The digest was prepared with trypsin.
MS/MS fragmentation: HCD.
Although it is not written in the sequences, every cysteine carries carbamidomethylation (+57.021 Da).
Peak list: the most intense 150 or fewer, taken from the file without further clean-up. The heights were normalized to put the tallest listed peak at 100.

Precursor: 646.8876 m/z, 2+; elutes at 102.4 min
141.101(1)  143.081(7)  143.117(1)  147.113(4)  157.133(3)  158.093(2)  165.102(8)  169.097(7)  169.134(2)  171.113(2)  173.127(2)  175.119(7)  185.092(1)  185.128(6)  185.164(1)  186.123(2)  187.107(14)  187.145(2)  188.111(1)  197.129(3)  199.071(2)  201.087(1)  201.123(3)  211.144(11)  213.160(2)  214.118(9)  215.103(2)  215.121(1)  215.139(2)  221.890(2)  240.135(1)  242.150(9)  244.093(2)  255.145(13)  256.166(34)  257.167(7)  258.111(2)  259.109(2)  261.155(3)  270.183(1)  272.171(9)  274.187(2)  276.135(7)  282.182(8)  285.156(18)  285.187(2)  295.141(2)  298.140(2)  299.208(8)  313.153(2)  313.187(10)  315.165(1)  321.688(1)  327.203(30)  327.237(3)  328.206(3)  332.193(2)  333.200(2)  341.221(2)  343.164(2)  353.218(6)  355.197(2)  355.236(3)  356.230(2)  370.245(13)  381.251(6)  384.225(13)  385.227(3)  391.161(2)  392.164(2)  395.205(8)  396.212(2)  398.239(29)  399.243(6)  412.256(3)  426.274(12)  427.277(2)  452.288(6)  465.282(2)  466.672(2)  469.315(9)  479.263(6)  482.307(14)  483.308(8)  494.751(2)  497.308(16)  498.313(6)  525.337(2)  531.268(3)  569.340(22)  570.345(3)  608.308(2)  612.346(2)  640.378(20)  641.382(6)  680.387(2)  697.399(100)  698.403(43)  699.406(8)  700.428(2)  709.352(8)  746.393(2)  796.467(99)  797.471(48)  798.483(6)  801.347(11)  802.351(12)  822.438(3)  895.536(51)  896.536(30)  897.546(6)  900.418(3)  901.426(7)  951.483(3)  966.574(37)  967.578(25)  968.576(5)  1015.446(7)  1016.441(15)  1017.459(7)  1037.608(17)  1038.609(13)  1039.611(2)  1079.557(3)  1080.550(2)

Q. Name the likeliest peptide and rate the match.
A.
1) AALAAVVGASPLPR | 0.99

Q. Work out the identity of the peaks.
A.
ion	m/z
b2	143.081
AV-CO internal	143.117
AL-CO internal	157.133
y1-NH3	158.093
AV internal	171.113
y1	175.119
SP internal	185.092
AL internal	185.128
PL internal	211.144
AAV internal	242.150
y2-NH3	255.145
b3	256.166
b3+i	257.167
AVV internal	270.183
y2	272.171
a4	299.208
GASP internal	313.153
VGAS internal	315.165
b4	327.203
b4+i	328.206
AAVV internal	341.221
LAAV internal	355.236
a5	370.245
b5	398.239
b5+i	399.243
y4-NH3	465.282
a6	469.315
y4	482.307
y4+i	483.308
b6	497.308
b6+i	498.313
y5	569.340
y5+i	570.345
y6	640.378
y6+i	641.382
y7	697.399
y7+i	698.403
y7+2i	699.406
y8	796.467
y8+i	797.471
y9	895.536
y9+i	896.536
y9+2i	897.546
y10	966.574
y10+i	967.578
y10+2i	968.576
y11	1037.608
y11+i	1038.609
y11+2i	1039.611

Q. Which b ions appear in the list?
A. b2, b3, b4, b5 and b6.